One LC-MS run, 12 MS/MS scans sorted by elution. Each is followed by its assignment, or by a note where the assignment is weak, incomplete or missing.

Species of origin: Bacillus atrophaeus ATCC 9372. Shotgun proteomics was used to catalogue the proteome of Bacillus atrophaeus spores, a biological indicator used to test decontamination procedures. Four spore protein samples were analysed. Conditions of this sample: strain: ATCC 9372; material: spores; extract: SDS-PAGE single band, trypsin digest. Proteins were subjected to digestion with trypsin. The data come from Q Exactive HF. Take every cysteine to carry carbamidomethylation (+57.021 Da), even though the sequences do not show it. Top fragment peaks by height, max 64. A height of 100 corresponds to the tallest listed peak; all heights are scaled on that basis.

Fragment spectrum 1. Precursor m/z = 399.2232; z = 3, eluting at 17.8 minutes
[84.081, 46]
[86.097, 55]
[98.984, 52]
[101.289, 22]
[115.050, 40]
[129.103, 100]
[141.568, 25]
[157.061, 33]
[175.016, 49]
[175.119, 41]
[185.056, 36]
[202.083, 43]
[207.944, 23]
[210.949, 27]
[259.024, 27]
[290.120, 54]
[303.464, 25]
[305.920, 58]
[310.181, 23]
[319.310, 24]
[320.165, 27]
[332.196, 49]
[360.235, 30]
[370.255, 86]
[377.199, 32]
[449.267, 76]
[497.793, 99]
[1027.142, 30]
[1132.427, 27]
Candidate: SNPPQQIAGKR, probability 90%
Calculated monoisotopic mass: 1194.6469 Da
Protein: Phosphoglucomutase (BATR1942_02255, A0ABN3Z9K5)
Position in protein: 481-491
Protein's organism: Bacillus atrophaeus
Neutral mass: 1194.648 Da
Peaks accounted for:
imm K-NH3: 84.081
imm L/I: 86.097
y1: 175.119
b2-NH3: 185.056
b2: 202.083
y9(3+): 332.196
y3: 360.235
y8(2+): 449.267
y9(2+): 497.793

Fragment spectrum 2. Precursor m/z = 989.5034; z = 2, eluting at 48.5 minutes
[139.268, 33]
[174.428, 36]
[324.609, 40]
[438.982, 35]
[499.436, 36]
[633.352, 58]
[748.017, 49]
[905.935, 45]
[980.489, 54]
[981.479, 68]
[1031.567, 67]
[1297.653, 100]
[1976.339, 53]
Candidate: APNGQNVHEGLVESGTLQK, probability 60%
Neutral mass: 1976.992 Da
Peaks accounted for:
y6: 633.352
parent-H2O(2+): 980.489
y10: 1031.567
y12: 1297.653

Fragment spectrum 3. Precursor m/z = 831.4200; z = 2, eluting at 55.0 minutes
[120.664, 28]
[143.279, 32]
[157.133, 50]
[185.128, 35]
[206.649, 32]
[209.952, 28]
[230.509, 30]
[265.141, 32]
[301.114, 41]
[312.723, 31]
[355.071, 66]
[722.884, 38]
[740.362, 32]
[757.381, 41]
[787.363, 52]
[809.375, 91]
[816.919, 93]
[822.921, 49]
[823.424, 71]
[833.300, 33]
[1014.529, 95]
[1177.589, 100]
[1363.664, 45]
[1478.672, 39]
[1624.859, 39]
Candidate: AINGEYSAVQYYRK, probability 90%
Calculated monoisotopic mass: 1660.8209 Da
Protein: Electron carrier protein (BATR1942_02915, A0ABN3Z7X8)
Position in protein: 25-38
Protein's organism: Bacillus atrophaeus
Neutral mass: 1660.825 Da
Peaks accounted for:
a2: 157.133
b2: 185.128
NGE internal: 301.114
y5-NH3: 740.362
parent-NH3(2+): 822.921
parent-NH3(2+)+i: 823.424
y8: 1014.529
y9: 1177.589
y11: 1363.664

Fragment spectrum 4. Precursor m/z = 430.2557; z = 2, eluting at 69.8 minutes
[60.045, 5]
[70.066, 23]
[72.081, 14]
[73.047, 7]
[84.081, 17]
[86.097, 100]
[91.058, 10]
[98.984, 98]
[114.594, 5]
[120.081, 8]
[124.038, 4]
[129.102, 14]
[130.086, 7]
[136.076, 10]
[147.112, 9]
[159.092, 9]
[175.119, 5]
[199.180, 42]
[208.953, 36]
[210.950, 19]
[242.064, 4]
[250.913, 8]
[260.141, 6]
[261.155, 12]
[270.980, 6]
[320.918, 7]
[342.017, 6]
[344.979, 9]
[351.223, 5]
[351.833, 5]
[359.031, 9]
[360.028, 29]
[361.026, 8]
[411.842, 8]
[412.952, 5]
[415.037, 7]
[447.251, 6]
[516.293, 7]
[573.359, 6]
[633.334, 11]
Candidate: LIWSVNK, probability 90%
Calculated monoisotopic mass: 858.4963 Da
Protein: CDP-glycerol:polyglycerol phosphate glycero-phosphotransferase (Poly(Glycerol phosphate) polymerase) (BATR1942_15755, A0ABN3ZEA7)
Position in protein: 65-71
Protein's organism: Bacillus atrophaeus
Neutral mass: 858.497 Da
Peaks accounted for:
imm S: 60.045
imm V: 72.081
imm K-NH3: 84.081
imm L/I: 86.097
y1-H2O: 129.102
y1-NH3: 130.086
y1: 147.112
imm W: 159.092
a2: 199.180
y2: 261.155
y4: 447.251
y5: 633.334

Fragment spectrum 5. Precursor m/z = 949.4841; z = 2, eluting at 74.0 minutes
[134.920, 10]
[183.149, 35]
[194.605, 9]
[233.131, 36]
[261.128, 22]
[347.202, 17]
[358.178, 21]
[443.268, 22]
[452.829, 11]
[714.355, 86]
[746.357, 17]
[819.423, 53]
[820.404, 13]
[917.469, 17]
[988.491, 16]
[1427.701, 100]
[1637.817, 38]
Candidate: M[Oxidation]LPIPNLDNKHFDTAR, probability 90%
Calculated monoisotopic mass: 1896.9516 Da
Protein: Manganese (Mn) catalase (BATR1942_04810, A0ABM5LVJ7)
Position in protein: 202-217
Protein's organism: Bacillus atrophaeus
Neutral mass: 1896.954 Da
Peaks accounted for:
a2: 233.131
b2: 261.128
y3: 347.202
b3: 358.178
y12(2+): 714.355
y6: 746.357
y14(2+): 819.423
y8: 988.491
y12: 1427.701

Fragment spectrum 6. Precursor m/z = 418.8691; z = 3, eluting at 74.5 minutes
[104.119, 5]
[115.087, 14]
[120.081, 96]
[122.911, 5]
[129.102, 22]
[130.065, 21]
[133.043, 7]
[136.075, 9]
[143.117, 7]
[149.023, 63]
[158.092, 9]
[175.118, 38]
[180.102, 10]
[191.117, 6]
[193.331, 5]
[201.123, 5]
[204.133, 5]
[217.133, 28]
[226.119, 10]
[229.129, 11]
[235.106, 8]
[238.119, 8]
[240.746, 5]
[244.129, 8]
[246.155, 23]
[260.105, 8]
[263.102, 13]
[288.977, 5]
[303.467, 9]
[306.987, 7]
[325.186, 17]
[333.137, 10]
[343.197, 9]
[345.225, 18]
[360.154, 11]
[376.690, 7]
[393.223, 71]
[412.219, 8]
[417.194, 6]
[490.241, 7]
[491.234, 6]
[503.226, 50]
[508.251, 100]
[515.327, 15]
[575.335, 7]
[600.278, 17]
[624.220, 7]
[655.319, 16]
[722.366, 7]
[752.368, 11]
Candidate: DKVCPFDFAR, probability 99%
Calculated monoisotopic mass: 1253.5863 Da
Protein: Hydrolase (BATR1942_03085, A0ABN3Z6U3)
Position in protein: 220-229
Protein's organism: Bacillus atrophaeus
Neutral mass: 1253.585 Da
Peaks accounted for:
imm F: 120.081
imm C(cam): 133.043
y1-NH3: 158.092
y1: 175.118
b2-H2O: 226.119
y2-NH3: 229.129
FD-CO internal: 235.106
b2: 244.129
y2: 246.155
VC internal: 260.105
FD internal: 263.102
b3-H2O: 325.186
b3: 343.197
PFD internal: 360.154
y6(2+): 376.690
y3: 393.223
y4-H2O: 490.241
b4: 503.226
y4: 508.251
b5: 600.278
y5: 655.319
y6: 752.368

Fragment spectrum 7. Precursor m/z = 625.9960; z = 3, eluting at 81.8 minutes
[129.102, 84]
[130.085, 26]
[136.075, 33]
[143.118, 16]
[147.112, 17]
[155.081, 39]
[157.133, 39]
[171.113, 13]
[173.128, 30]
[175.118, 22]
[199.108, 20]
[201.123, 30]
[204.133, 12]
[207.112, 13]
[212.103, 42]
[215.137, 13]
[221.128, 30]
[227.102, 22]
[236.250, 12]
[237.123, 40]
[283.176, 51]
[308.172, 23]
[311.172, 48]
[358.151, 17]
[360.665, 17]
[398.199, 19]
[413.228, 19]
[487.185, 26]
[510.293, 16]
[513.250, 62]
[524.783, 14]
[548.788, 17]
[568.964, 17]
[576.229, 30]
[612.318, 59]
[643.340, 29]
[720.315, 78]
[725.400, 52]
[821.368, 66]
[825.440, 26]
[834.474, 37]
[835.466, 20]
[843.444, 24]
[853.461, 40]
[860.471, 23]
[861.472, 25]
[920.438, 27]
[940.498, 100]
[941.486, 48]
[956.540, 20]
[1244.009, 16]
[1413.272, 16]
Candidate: AGKEGTVISLVTPMEESK, probability 90%
Calculated monoisotopic mass: 1874.9659 Da
Protein: ATP-dependent RNA helicase (BATR1942_01310, A0ABM5LTU3)
Position in protein: 334-351
Protein's organism: Bacillus atrophaeus
Neutral mass: 1874.966 Da
Peaks accounted for:
y1-H2O: 129.102
y1-NH3: 130.085
y1: 147.112
y6(2+): 360.665
b9-H2O(2+): 413.228
PMEE internal: 487.185
b7: 643.340
y6: 720.315
y7: 821.368
b9-H2O: 825.440
y8: 920.438
b10: 956.540

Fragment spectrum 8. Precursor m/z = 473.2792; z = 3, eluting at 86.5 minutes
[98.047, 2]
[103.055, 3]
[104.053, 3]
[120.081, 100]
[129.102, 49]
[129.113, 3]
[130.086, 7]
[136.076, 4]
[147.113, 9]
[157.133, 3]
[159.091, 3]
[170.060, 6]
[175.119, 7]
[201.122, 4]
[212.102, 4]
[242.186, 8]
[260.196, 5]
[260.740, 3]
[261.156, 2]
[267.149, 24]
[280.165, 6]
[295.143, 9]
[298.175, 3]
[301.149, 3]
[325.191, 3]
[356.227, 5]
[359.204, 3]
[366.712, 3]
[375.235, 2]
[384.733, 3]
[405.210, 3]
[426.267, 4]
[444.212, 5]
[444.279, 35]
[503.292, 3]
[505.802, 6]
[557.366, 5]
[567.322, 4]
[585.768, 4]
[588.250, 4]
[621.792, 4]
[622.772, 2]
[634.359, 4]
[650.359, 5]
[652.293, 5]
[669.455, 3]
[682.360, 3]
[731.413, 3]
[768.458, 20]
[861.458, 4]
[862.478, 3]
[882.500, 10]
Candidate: FFLKNPNIPSLK, probability 99%
Calculated monoisotopic mass: 1416.8129 Da
Protein: Squalene-hopene cyclase (BATR1942_08330, A0ABM5LXG9)
Position in protein: 184-195
Protein's organism: Bacillus atrophaeus
Neutral mass: 1416.816 Da
Peaks accounted for:
imm F: 120.081
y1-H2O: 129.102
y1-NH3: 130.086
y1: 147.113
SL internal: 201.122
NP internal: 212.102
y2-H2O: 242.186
y2: 260.196
FL internal: 261.156
a2: 267.149
IPS-H2O internal: 280.165
b2: 295.143
IPS internal: 298.175
LKN internal: 356.227
y7(2+): 384.733
y4-H2O: 426.267
y4: 444.279
FLKN internal: 503.292
y9(2+): 505.802
y5: 557.366
b5: 650.359
y7: 768.458
b7: 861.458
y8: 882.500

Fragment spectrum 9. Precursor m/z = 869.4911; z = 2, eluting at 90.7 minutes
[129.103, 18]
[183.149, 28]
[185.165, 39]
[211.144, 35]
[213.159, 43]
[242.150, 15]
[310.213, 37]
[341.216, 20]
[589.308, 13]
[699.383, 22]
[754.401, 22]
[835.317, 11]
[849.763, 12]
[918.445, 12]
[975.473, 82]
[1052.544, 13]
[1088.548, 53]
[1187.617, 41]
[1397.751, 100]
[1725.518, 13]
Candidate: VLQPIVIGSENEIQAK, probability 90%
Calculated monoisotopic mass: 1736.9672 Da
Protein: Phosphate acetyltransferase (eutD, A0ABM5M2B2)
Position in protein: 41-56
Protein's organism: Bacillus atrophaeus
Neutral mass: 1736.968 Da
Peaks accounted for:
y1-H2O: 129.103
PI-CO internal: 183.149
a2: 185.165
PI internal: 211.144
b2: 213.159
LQ internal: 242.150
PIV internal: 310.213
b3: 341.216
y13(2+): 699.383
y14-H2O(2+): 754.401
y8: 918.445
y9: 975.473
y10: 1088.548
y11: 1187.617
y13: 1397.751

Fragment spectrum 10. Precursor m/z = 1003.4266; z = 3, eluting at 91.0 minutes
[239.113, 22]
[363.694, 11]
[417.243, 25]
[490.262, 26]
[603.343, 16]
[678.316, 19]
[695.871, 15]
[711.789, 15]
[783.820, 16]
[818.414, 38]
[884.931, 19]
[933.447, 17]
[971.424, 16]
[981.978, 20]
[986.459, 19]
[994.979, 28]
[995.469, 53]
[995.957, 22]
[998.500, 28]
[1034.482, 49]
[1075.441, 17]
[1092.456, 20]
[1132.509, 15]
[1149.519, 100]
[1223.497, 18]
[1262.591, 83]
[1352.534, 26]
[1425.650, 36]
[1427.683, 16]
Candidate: SPDHIQQGNDMECAYLDTDGNMVIER, probability 90%
Calculated monoisotopic mass: 3007.2746 Da
Protein: Probable septum site-determining protein MinC (minC, A0ABM5LZM9)
Position in protein: 183-208
Protein's organism: Bacillus atrophaeus
Neutral mass: 3007.258 Da
Peaks accounted for:
y3: 417.243
b6: 678.316
y7: 818.414
y8: 933.447
y9: 1034.482
b10-NH3: 1075.441
b10: 1092.456
y10: 1149.519
b11: 1223.497
y11: 1262.591
b12: 1352.534
y12: 1425.650

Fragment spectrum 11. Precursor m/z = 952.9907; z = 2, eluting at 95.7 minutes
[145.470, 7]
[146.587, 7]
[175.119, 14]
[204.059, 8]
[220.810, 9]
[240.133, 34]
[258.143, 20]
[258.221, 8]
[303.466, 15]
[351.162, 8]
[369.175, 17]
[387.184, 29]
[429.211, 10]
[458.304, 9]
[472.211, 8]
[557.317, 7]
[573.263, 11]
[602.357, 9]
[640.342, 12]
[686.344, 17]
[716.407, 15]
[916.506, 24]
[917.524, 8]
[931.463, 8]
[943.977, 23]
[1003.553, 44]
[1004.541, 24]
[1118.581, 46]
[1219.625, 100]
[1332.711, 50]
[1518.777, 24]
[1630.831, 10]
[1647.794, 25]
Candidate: EKEWLTDSSLNGSGLLR, probability 99%
Calculated monoisotopic mass: 1903.9640 Da
Protein: Metal-binding hydrolase (BATR1942_10710, A0ABM5LYQ9)
Position in protein: 81-97
Protein's organism: Bacillus atrophaeus
Neutral mass: 1903.967 Da
Peaks accounted for:
y1: 175.119
b2-H2O: 240.133
b2: 258.143
b3-H2O: 369.175
b3: 387.184
EWL internal: 429.211
y4: 458.304
b4: 573.263
y6: 602.357
b5: 686.344
y7: 716.407
y9: 916.506
parent-H2O(2+): 943.977
y10: 1003.553
y11: 1118.581
y12: 1219.625
y13: 1332.711
y14: 1518.777
y15-NH3: 1630.831
y15: 1647.794

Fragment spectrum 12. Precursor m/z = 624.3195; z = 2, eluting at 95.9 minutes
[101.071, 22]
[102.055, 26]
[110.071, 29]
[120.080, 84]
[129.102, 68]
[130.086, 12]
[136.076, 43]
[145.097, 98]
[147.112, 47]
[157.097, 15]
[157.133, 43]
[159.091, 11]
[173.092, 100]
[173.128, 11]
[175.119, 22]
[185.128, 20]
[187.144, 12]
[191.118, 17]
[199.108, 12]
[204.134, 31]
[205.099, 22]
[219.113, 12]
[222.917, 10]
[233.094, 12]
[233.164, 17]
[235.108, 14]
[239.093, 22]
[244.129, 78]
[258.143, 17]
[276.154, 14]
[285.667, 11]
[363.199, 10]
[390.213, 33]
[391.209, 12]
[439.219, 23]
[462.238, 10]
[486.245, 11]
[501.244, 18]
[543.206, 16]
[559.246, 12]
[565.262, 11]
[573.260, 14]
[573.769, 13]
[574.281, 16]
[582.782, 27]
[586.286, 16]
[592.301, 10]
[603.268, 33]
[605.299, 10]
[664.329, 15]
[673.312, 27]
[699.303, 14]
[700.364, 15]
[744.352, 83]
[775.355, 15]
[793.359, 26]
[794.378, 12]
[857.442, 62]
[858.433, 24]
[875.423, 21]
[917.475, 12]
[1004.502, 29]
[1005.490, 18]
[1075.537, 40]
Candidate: TAAFIASFYEK, probability 99%
Calculated monoisotopic mass: 1246.6234 Da
Protein: Amidohydrolase (BATR1942_02665, A0ABN3Z694)
Position in protein: 41-51
Protein's organism: Bacillus atrophaeus
Neutral mass: 1246.624 Da
Peaks accounted for:
imm E: 102.055
imm F: 120.080
y1-H2O: 129.102
y1-NH3: 130.086
imm Y: 136.076
a2: 145.097
y1: 147.112
IA-CO internal: 157.133
b2: 173.092
IA internal: 185.128
AF-CO internal: 191.118
AF internal: 219.113
SF internal: 235.108
b3: 244.129
y2-H2O: 258.143
y2: 276.154
y3: 439.219
y4: 586.286
y5: 673.312
y6: 744.352
y7: 857.442
y8: 1004.502
y9: 1075.537